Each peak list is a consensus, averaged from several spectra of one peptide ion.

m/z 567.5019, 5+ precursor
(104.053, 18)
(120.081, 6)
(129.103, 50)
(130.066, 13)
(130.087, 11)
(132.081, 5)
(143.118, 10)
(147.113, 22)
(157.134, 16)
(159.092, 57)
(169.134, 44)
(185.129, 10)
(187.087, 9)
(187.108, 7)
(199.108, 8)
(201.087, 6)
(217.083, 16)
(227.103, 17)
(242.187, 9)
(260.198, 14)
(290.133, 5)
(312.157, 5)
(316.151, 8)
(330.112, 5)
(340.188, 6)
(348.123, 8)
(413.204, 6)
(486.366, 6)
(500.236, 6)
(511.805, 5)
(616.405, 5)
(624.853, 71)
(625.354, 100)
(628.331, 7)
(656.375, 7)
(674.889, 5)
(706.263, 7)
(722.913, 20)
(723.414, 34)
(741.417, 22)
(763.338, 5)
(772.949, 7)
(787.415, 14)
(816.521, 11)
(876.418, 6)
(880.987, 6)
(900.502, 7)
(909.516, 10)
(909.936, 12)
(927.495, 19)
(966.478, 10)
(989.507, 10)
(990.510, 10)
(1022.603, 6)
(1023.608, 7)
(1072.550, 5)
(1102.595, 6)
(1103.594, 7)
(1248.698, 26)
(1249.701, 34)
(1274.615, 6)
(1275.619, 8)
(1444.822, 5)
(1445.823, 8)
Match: LKAEEGIWM[+15.9949]TDVPVPELGHNDLLIK [probable, 90%]
Formula: C128H205N31O39S
Share of listed intensity explained: 64%
Taxon: Escherichia coli
Matched peaks:
mz,ion
104.05,imm. M
129.10,y1-H2O
130.09,y1-NH3
147.11,y1
159.09,imm. W
242.19,b2
260.20,y2
312.16,int(DVP)
316.15,int(TDV)
340.19,int(PEL)
413.20,int(TDVP)
486.37,y4
511.81,y9++
624.85,y11++
625.35,y11++ iso1
628.33,b6
722.91,y13++
723.41,y13++ iso1
741.42,b7
909.52,y8
927.50,b8
1022.60,y9
1023.61,y9 iso1
1103.59,y19++
1248.70,y11
1249.70,y11 iso1
1444.82,y13
1445.82,y13 iso1

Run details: Organism(s): Escherichia coli. Tandem mass spectra were obtained by HCD.